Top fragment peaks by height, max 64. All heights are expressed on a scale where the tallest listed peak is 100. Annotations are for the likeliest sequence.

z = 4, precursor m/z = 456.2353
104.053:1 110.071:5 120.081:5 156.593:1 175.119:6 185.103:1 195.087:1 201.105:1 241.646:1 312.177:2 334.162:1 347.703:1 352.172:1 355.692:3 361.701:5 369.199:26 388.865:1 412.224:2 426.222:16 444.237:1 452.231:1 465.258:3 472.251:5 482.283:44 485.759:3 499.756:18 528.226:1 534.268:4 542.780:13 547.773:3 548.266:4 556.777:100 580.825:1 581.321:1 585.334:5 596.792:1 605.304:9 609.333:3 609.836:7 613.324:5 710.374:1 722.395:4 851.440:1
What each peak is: 104.05: immonium M, 110.07: immonium H, 120.08: b2-NH3++, 156.59: y2++, 175.12: y1, 185.10: y3++, 195.09: internal GH, 241.65: y4++, 312.18: y2, 352.17: y3-NH3, 355.69: y6++, 361.70: b6++, 369.20: y3, 426.22: b7++, 465.26: y4-NH3, 472.25: b4, 482.28: y4, 499.76: b8++, 547.77: b9-H2O++, 548.27: b9-NH3++, 556.78: b9++, 585.33: b5, 596.79: b10-NH3++, 605.30: b10++, 613.32: y5, 710.37: y6, 722.40: b6, 851.44: b7
Suggested sequence: RVSELHEFNPMLGHR 0.99
Modified residues: none
Chemical formula: C79H124N26O22S
Theoretical neutral mass: 1820.9104 Da
Error: +0.9 ppm
Share of listed intensity explained: 87%
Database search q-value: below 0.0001
Protein match: Pyruvate, phosphate dikinase (Amuc_1974, B2UNS1)
Position in protein: 691-705
Measured neutral mass: 1820.912 Da

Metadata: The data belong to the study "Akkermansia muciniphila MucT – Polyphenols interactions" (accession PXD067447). The analysed material came from Akkermansia muciniphila ATCC BAA-835. Conditions of this sample: strain: MucT (ATCC BAA-835); material: cells; medium: basal medium; treatment: vehicle control; time: 12 h. Enzyme: trypsin. Which instrument and fragmentation? Orbitrap Exploris 480 and HCD.